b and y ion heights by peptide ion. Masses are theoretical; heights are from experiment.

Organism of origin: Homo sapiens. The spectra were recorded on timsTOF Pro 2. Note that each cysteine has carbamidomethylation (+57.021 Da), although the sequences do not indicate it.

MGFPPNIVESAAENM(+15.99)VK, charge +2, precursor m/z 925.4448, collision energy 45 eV
336.1376 [60] <b3>
433.1904 [37] <b4>
507.2596 [55] <y4>
636.3021 [42] <y5>
644.2861 [67] <b6>
707.3392 [21] <y6>
757.3702 [66] <b7>
778.3763 [60] <y7>
856.4386 [56] <b8>
865.4084 [50] <y8>
985.4811 [41] <b9>
994.4510 [25] <y9>
1072.5132 [100] <b10>
1093.5194 [60] <y10>
1143.5503 [41] <b11>
1206.6035 [44] <y11>
1214.5874 [17] <b12>
1417.6991 [29] <y13>

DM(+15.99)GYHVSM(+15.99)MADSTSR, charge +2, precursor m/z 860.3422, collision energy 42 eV
320.0911 [85] <b3>
450.2307 [100] <y4>
483.1544 [58] <b4>
620.2133 [60] <b5>
636.2947 [69] <y6>
719.2817 [41] <b6>
767.3352 [51] <y7>
806.3138 [52] <b7>
914.3706 [11] <y8>
1001.4026 [23] <y9>
1100.4711 [61] <y10>
1400.5933 [58] <y12>

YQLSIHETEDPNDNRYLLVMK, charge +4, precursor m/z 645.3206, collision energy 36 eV
377.2217 [52] <y3>
490.3058 [54] <y4>
518.8022 [93] <y8++>
681.8635 [47] <y11++>
739.3770 [100] <y12++>
742.3882 [65] <b6>
766.4532 [61] <y6>
854.4222 [56] <y14++>
918.9435 [65] <y15++>
987.4729 [62] <y16++>
1101.5211 [49] <b9>
1216.5812 [38] <b20++>
1362.7198 [10] <y11>
1477.7468 [49] <y12>

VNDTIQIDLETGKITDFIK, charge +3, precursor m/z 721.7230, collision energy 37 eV
329.1456 [32] <b3>
407.2653 [41] <y3>
430.1932 [60] <b4>
432.7631 [72] <y7++>
511.7977 [65] <y9++>
522.2922 [47] <y4>
543.2773 [55] <b5>
623.3399 [34] <y5>
632.8610 [45] <y11++>
671.3359 [45] <b6>
690.3745 [66] <y12++>
736.4240 [48] <y6>
746.9165 [68] <y13++>
784.4199 [24] <b7>
810.9458 [96] <y14++>
864.5189 [42] <y7>
867.4879 [41] <y15++>
918.0117 [32] <y16++>
921.5404 [42] <y8>
975.5251 [43] <y17++>
1012.5309 [68] <b9>
1022.5881 [16] <y9>
1032.5466 [100] <y18++>
1151.6306 [67] <y10>
1264.7147 [50] <y11>
1379.7417 [56] <y12>
1492.8257 [51] <y13>

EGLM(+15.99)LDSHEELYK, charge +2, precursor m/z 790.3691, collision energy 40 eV
310.1761 [63] <y2>
447.1908 [51] <b4>
552.3028 [49] <y4>
681.3454 [100] <y5>
762.3339 [49] <b7>
818.4043 [60] <y6>
905.4363 [40] <y7>
1020.4633 [80] <y8>
1028.4353 [30] <b9>
1133.5474 [28] <y9>
1270.5620 [75] <b11>
1280.5828 [43] <y10>
1393.6667 [8] <y11>
1433.6254 [17] <b12>
1450.6882 [30] <y12>

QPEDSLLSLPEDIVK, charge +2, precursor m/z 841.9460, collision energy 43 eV
355.1612 [81] <b3>
474.2922 [64] <y4>
603.3348 [46] <y5>
670.3043 [46] <b6>
700.3876 [80] <y6>
783.3883 [100] <b7>
813.4716 [68] <y7>
900.5037 [48] <y8>
983.5044 [39] <b9>
1013.5878 [80] <y9>
1126.6718 [10] <y10>
1213.7039 [51] <y11>
1328.7307 [45] <y12>

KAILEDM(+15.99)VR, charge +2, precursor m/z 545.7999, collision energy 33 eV
313.2234 [100] <b3>
665.2923 [84] <y5>
778.3763 [82] <y6>
891.4604 [17] <y7>
962.4976 [71] <y8>

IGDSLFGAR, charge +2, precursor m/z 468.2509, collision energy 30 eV
303.1775 [73] <y3>
450.2459 [66] <y4>
563.3300 [51] <y5>
650.3621 [40] <y6>
765.3890 [48] <y7>
822.4105 [100] <y8>

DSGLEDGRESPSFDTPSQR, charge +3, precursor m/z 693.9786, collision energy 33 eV
244.1348 [30] <y4++>
260.0877 [42] <b3>
294.6586 [52] <y5++>
303.1775 [26] <y2>
373.1718 [38] <b4>
480.2069 [23] <b9++>
487.2623 [98] <y4>
502.2144 [5] <b5>
517.7487 [85] <y9++>
523.7229 [21] <b10++>
561.2647 [44] <y10++>
588.3100 [100] <y5>
615.7653 [36] <b12++>
617.2413 [24] <b6>
674.2628 [45] <b7>
689.2995 [41] <b13++>
703.3369 [93] <y6>
732.3473 [33] <y13++>
746.8130 [38] <b14++>
789.8608 [69] <y14++>
797.3368 [40] <b15++>
830.3639 [37] <b8>
845.8632 [42] <b16++>
850.4053 [86] <y7>
854.3821 [37] <y15++>
910.9241 [40] <y16++>
937.4374 [39] <y8>
939.4348 [28] <y17++>
959.4065 [26] <b9>
1034.4901 [44] <y9>
1046.4385 [40] <b10>
1121.5222 [34] <y10>
1143.4912 [36] <b11>
1230.5233 [23] <b12>
1377.5917 [11] <b13>
1463.6874 [4] <y13>

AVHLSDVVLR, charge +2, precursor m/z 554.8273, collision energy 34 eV
288.2030 [30] <y2>
308.1717 [30] <b3>
387.2714 [28] <y3>
421.2558 [17] <b4>
486.3398 [38] <y4>
508.2878 [28] <b5>
601.3668 [24] <y5>
623.3148 [26] <b6>
688.3988 [100] <y6>
722.3832 [9] <b7>
801.4828 [87] <y7>
821.4516 [20] <b8>
934.5356 [12] <b9>
938.5418 [33] <y8>

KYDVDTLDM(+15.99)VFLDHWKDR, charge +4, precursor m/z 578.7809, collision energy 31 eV
371.1932 [71] <y5++>
407.1925 [34] <b3>
418.2134 [100] <b7++>
418.2408 [38] <y3>
485.2487 [35] <y7++>
506.2609 [37] <b4>
558.7829 [62] <y8++>
604.3202 [52] <y4>
608.3171 [55] <y9++>
621.2878 [25] <b5>
681.8348 [32] <y10++>
722.3356 [39] <b6>
739.3483 [39] <y11++>
741.3791 [39] <y5>
835.4196 [28] <b7>
856.4060 [31] <y6>
950.4465 [39] <b8>
1116.5585 [6] <y8>
1215.6270 [12] <y9>

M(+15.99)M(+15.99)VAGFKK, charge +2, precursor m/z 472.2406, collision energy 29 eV
275.2078 [24] <y2>
295.0781 [43] <b2>
394.1465 [18] <b3>
422.2762 [34] <y3>
465.1836 [34] <b4>
479.2976 [35] <y4>
522.2051 [22] <b5>
550.3348 [100] <y5>
649.4032 [76] <y6>
669.2735 [24] <b6>
796.4386 [4] <y7>
797.3685 [20] <b7>